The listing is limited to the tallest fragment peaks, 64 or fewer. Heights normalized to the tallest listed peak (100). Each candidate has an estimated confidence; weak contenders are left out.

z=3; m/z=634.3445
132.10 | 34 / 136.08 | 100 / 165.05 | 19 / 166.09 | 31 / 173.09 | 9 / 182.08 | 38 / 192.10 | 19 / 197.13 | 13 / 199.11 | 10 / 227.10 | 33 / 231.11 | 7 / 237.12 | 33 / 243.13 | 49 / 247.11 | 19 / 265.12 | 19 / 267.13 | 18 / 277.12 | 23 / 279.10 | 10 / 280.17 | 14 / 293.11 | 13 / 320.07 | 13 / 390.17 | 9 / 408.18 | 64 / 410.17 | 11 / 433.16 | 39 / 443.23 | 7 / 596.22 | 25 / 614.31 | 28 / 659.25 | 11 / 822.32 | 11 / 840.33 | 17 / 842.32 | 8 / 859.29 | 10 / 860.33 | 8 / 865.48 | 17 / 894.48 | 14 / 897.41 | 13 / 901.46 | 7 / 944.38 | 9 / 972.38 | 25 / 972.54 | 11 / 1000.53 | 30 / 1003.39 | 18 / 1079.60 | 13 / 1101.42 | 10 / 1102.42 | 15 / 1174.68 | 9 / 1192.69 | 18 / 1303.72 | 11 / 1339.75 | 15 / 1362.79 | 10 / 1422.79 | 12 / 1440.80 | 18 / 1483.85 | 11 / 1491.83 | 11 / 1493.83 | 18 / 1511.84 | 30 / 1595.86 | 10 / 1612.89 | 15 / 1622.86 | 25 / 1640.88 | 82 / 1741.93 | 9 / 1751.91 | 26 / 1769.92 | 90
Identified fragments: 132.10 y1, 136.08 imm Y, 173.09 internal TA, 243.13 y2-18, 279.10 b2, 894.48 b7, 1079.60 b9, 1174.68 b10-18, 1192.69 b10, 1339.75 b11, 1422.79 b12-18, 1440.80 b12, 1483.85 a13, 1493.83 b13-18, 1511.84 b13, 1612.89 a14, 1622.86 b14-18, 1640.88 b14, 1741.93 a15, 1751.91 b15-18, 1769.92 b15
Putative peptide: YDAKRFIGKIFTAEEL
How sure: 99%
Close rivals: none close
PTMs: none | Calculated monoisotopic mass: 1900.0094 Da | Backbone bonds with an ion: 9 of 15 | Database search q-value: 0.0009 | Source protein: Heat shock 70 kDa protein 13 (HSPA13, P48723) | Position in protein: 97-112 | Taxon: Homo sapiens | Measured neutral mass: 1900.012 Da

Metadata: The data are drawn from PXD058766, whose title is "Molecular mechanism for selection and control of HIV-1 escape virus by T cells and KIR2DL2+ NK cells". Species in the dataset: Homo sapiens and Human immunodeficiency virus 1. HLA class I-peptide complexes immunoprecipitated with W6/32 from infected cells, acid-eluted, RP-HPLC pre-fractionated into odd/even pools; nanoLC C18 60 min gradient, Q Exactive HF-X DDA, HCD. Protease digestion: not performed.